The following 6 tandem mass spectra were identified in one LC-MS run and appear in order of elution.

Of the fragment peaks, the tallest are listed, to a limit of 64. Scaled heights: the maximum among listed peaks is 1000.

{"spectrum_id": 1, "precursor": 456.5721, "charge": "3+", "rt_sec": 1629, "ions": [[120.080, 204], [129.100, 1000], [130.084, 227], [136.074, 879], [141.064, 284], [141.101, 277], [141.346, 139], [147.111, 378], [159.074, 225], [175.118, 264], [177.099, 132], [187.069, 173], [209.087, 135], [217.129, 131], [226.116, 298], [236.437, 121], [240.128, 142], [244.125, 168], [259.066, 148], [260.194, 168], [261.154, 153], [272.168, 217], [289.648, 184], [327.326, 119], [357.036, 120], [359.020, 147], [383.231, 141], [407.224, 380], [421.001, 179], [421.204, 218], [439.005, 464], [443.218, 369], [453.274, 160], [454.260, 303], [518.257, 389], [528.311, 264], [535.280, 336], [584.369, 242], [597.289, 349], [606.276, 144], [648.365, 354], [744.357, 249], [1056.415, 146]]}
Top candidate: ADKQYNLQM(+15.99)LK
Chance of being right: 99%
Alternatives: none in contention
Precursor error: +2.2 ppm; Explained intensity: 47%; Bond coverage: 8 of 10; From protein: Eukaryotic translation initiation factor 3 subunit E (TIF3E1, Q9C5Z3); Residues whose order the peaks leave open: A1-D2, K3-Q4
Fragment ions:
129.100	y1-H2O
130.084	y1-NH3
136.074	immonium Y
147.111	y1
159.074	a2
187.069	b2
260.194	y2
407.224	y3
443.218	b4
518.257	y4-NH3
535.280	y4
584.369	y5-CH4SO
606.276	b5
648.365	y5

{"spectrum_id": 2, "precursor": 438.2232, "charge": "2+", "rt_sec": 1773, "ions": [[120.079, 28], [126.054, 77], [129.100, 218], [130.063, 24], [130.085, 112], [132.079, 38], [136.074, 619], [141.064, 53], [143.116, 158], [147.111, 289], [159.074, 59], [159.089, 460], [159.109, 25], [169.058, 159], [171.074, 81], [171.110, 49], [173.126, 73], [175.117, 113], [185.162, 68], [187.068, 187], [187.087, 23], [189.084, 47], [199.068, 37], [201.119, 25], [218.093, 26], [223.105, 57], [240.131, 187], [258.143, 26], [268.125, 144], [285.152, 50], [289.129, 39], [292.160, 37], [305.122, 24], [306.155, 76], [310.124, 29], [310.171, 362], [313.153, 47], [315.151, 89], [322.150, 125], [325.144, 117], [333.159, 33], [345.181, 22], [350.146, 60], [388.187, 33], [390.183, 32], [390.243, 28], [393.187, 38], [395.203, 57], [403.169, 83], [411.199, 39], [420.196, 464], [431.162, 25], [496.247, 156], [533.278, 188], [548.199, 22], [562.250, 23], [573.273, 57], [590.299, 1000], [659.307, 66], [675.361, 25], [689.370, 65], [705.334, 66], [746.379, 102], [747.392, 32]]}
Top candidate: EGVGLNMR
Chance of being right: 99%
Alternatives: none in contention
Precursor error: -1.4 ppm; Explained intensity: 41%; Bond coverage: 7 of 7; Residues whose order the peaks leave open: none
Fragment ions:
159.074	a2
169.058	b2-H2O
175.117	y1
187.068	b2
258.143	a3
268.125	b3-H2O
285.152	internal-GLN
289.129	y2-NH3
306.155	y2
325.144	b4-H2O
403.169	y3-NH3
420.196	y3
533.278	y4
573.273	y5-NH3
590.299	y5
689.370	y6
746.379	y7

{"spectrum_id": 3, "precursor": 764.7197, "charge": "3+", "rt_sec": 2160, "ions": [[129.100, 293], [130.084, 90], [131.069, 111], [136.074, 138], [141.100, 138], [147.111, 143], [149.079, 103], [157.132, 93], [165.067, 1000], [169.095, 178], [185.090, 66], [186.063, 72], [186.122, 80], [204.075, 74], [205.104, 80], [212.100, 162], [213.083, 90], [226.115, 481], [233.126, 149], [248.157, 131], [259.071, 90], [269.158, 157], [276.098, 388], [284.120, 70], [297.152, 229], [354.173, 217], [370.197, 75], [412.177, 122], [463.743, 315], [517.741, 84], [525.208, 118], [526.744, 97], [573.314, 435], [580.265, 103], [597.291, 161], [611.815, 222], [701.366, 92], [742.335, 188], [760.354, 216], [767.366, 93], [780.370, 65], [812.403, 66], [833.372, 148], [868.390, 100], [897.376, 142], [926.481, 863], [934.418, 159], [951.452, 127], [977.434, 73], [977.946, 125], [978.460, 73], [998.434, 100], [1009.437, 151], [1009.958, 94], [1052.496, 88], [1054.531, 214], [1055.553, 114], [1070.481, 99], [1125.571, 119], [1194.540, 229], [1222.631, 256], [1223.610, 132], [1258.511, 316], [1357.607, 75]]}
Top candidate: LAQGPGGGETTTPAGAPQQPEVTK
Chance of being right: 90%
Alternatives: none in contention
Precursor error: -0.9 ppm; Explained intensity: 46%; Bond coverage: 11 of 23; From protein: Large ribosomal subunit protein eL19z (RPL19B, Q9LUQ6); Residues whose order the peaks leave open: L1-G4, P5-E9, G15-A16, P17-Q18, P20-V22
Fragment ions:
129.100	y1-H2O
130.084	y1-NH3
147.111	y1
157.132	a2
212.100	internal-GPG
226.115	internal-PAG
248.157	y2
297.152	internal-APQ
354.173	internal-PQQ
370.197	b4
463.743	y8++
573.314	y5
580.265	internal-PQQPE
611.815	y12++
701.366	y6
767.366	b9
812.403	y7-NH3
868.390	b10
926.481	y8
951.452	b11-H2O
1052.496	b12-H2O
1054.531	y10
1070.481	b12
1125.571	y11
1222.631	y12

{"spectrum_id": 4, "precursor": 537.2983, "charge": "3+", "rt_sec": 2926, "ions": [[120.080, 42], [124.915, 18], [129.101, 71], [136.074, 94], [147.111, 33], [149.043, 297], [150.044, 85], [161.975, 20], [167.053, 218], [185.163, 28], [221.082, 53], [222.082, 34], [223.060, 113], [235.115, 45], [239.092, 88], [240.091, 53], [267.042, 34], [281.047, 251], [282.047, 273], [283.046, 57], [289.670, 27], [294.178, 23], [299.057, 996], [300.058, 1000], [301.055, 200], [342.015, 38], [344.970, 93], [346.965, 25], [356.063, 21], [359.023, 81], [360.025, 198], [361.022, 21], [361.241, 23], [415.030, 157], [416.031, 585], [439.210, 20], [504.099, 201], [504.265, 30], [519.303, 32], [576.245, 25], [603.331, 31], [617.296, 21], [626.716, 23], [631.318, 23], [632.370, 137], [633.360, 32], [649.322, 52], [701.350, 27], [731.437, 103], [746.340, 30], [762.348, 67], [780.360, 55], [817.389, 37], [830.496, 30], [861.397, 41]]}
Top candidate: HPLVDSMVVSEIRK
Chance of being right: 90%
Alternatives: none in contention
Precursor error: +4.5 ppm; Explained intensity: 10%; Bond coverage: 6 of 13; Residues whose order the peaks leave open: H1-P2, L3-S6, S10-R13
Fragment ions:
129.101	y1-H2O
147.111	y1
235.115	b2
631.318	b6-H2O
632.370	y5
649.322	b6
731.437	y6
762.348	b7-H2O
780.360	b7
830.496	y7
Apparently also in the isolation window: M(+15.99)REIAEAYLGTTIK [z=3] - y3 361.241, y5 519.303, b5 617.296, b6 746.340

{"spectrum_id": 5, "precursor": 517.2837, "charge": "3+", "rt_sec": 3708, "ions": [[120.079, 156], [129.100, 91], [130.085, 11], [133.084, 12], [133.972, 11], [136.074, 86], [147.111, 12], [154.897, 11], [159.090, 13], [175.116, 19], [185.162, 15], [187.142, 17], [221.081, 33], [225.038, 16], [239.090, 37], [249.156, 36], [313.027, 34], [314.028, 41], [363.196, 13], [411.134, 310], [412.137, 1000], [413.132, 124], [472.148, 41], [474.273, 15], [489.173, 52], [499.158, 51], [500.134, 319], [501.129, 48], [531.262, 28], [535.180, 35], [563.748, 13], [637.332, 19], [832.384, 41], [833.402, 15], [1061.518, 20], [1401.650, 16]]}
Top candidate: LYVLTKNEDLWR
Chance of being right: 90%
Alternatives: none in contention
Precursor error: -0.5 ppm; Explained intensity: 10%; Bond coverage: 5 of 11; Residues whose order the peaks leave open: L1-Y2, V3-L4, T5-K6, N7-D9, L10-W11
Fragment ions:
136.074	immonium Y
159.090	immonium W
175.116	y1
249.156	a2
474.273	y3
531.262	y8++
637.332	y10++
832.384	y6
1061.518	y8

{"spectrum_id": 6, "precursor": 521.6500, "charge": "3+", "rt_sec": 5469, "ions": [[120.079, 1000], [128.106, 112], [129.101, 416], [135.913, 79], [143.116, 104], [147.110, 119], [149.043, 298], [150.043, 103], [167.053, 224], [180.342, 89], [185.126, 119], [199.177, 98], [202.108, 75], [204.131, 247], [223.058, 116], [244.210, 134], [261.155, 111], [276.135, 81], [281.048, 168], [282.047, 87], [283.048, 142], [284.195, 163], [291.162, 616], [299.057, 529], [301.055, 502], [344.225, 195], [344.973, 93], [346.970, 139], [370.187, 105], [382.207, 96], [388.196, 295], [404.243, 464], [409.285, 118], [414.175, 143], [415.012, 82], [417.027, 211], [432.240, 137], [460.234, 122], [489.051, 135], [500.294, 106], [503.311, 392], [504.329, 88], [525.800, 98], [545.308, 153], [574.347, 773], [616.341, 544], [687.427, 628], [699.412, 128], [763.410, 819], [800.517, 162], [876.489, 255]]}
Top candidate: M(+15.99)KVVAAFLLAVLSGK
Chance of being right: 99%
Alternatives: none in contention
Precursor error: +1.0 ppm; Explained intensity: 61%; Bond coverage: 11 of 14; Residues whose order the peaks leave open: M1-K2, V3-A5
Fragment ions:
120.079	immonium F
129.101	y1-H2O
147.110	y1
185.126	internal-LA
204.131	y2
261.155	internal-FL
276.135	b2
284.195	internal-LAV
291.162	y3
344.225	y7++
382.207	b7++
404.243	y4
503.311	y5
545.308	b5
574.347	y6
616.341	b6
687.427	y7
699.412	b7-CH4SO
763.410	b7
800.517	y8
876.489	b8

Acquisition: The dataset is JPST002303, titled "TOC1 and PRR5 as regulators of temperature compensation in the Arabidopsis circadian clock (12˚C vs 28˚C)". The sample under study is from Arabidopsis thaliana. enzyme=trypsin. Fragment spectra were generated by HCD and measured on Orbitrap Exploris 480.